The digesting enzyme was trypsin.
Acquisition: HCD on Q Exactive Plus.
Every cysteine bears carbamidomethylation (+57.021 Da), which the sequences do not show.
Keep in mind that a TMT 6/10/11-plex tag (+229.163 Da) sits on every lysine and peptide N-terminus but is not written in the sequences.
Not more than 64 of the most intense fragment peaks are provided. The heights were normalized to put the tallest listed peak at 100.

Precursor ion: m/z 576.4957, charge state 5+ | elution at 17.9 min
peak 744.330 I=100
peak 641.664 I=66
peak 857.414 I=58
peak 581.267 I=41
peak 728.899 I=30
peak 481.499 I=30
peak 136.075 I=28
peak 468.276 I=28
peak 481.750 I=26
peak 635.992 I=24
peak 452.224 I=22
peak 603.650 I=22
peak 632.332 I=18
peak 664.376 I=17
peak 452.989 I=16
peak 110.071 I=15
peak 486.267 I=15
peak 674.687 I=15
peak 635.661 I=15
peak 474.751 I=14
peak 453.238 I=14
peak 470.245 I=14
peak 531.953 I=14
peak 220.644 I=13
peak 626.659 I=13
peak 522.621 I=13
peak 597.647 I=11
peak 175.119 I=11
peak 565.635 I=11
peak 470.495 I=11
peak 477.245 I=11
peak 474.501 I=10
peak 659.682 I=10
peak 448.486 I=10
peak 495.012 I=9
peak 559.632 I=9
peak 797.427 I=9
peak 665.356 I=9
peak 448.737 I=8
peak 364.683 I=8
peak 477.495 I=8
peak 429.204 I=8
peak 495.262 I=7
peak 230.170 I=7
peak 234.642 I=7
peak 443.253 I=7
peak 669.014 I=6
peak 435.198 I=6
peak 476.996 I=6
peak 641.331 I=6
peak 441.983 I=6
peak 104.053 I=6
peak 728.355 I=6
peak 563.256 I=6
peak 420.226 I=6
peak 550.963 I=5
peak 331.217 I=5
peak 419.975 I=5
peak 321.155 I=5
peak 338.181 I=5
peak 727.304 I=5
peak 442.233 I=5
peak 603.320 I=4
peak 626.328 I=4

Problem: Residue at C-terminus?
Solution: R, arginine.

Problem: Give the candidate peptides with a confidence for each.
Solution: THMEELKEHTNNVLYENYR
Probability correct: 99%

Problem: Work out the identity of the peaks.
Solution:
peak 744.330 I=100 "y(5)+"
peak 641.664 I=66 "b(12)+++"
peak 857.414 I=58 "n/a"
peak 581.267 I=41 "y(4)+"
peak 728.899 I=30 "b(8)++"
peak 481.499 I=30 "n/a"
peak 136.075 I=28 "immonium Y"
peak 468.276 I=28 "b(2)+"
peak 481.750 I=26 "n/a"
peak 635.992 I=24 "n/a"
peak 452.224 I=22 "y(3)+"
peak 603.650 I=22 "b(11)+++"
peak 632.332 I=18 "n/a"
peak 664.376 I=17 "b(7)++"
peak 452.989 I=16 "n/a"
peak 110.071 I=15 "immonium H"
peak 486.267 I=15 "b(8)+++"
peak 674.687 I=15 "b(13)+++"
peak 635.661 I=15 "n/a"
peak 474.751 I=14 "n/a"
peak 453.238 I=14 "n/a"
peak 470.245 I=14 "n/a"
peak 531.953 I=14 "b(9)+++"
peak 220.644 I=13 "n/a"
peak 626.659 I=13 "n/a"
peak 522.621 I=13 "n/a"
peak 597.647 I=11 "n/a"
peak 175.119 I=11 "y(1)+"
peak 565.635 I=11 "b(10)+++"
peak 470.495 I=11 "n/a"
peak 477.245 I=11 "n/a"
peak 474.501 I=10 "n/a"
peak 659.682 I=10 "n/a"
peak 448.486 I=10 "n/a"
peak 495.012 I=9 "n/a"
peak 559.632 I=9 "n/a"
peak 797.427 I=9 "b(9)++"
peak 665.356 I=9 "n/a"
peak 448.737 I=8 "n/a"
peak 364.683 I=8 "b(4)++"
peak 477.495 I=8 "n/a"
peak 429.204 I=8 "b(5)++"
peak 495.262 I=7 "n/a"
peak 230.170 I=7 "cleaved tag"
peak 234.642 I=7 "b(2)++"
peak 443.253 I=7 "b(7)+++"
peak 669.014 I=6 "n/a"
peak 435.198 I=6 "y(3)-NH3+"
peak 476.996 I=6 "n/a"
peak 641.331 I=6 "n/a"
peak 441.983 I=6 "n/a"
peak 104.053 I=6 "immonium M"
peak 728.355 I=6 "b(4)+"
peak 563.256 I=6 "y(4)-H2O+"
peak 420.226 I=6 "n/a"
peak 550.963 I=5 "n/a"
peak 331.217 I=5 "b(1)+"
peak 419.975 I=5 "n/a"
peak 321.155 I=5 "y(2)-NH3+"
peak 338.181 I=5 "y(2)+"
peak 727.304 I=5 "y(5)-NH3+"
peak 442.233 I=5 "n/a"
peak 603.320 I=4 "n/a"
peak 626.328 I=4 "n/a"

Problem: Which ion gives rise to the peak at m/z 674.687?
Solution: The peak at m/z 674.687 is b(13)+++: the first 13 residues (THMEELKEHTNNV), charge 3+.

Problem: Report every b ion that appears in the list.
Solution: b1, b2, b4, b5, b7, b8, b9, b10, b11, b12 and b13.

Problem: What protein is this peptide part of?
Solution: Septin-like protein (CTHT_0032480, G0S572, Chaetomium thermophilum), residues 454 to 472.